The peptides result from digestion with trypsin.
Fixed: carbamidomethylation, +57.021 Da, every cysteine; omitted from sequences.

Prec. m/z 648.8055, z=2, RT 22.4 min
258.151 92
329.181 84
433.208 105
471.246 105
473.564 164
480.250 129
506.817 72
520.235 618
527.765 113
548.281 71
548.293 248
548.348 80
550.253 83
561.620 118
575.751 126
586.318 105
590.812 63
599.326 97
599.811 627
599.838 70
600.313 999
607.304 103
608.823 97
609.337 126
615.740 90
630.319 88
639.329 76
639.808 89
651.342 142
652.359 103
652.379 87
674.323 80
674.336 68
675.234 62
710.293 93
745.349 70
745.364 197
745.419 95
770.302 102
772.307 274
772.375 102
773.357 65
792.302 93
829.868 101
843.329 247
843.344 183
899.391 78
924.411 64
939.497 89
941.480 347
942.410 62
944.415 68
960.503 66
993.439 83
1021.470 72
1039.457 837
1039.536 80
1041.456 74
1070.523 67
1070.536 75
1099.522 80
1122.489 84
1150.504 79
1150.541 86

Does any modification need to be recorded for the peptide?
Yes. What should be reported: phosphorylation on S7.

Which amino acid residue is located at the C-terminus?
Arginine (R).

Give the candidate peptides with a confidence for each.
KEPVAGS[Phospho]PFER, very strong, 99%

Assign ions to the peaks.
y9-H3PO4++ = 471.25 | y9++ = 520.24 | y4 = 548.28 | y10-H2O++ = 575.75 | parent-H3PO4++ = 599.81 | parent-H2O++ = 639.81 | b7-H3PO4 = 651.34 | y6-H3PO4 = 674.32 | y7-H3PO4 = 745.36 | y6 = 772.31 | y7 = 843.34 | y8-H2O = 924.41 | y9-H3PO4 = 941.48 | y8 = 942.41 | b9 = 993.44 | y9-H2O = 1021.47 | y9 = 1039.46 | y10-H3PO4 = 1070.52 | b10 = 1122.49 | y10-H2O = 1150.50

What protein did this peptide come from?
Hypermethylated in cancer 2 protein (HIC2, Q96JB3), residues 342 to 352.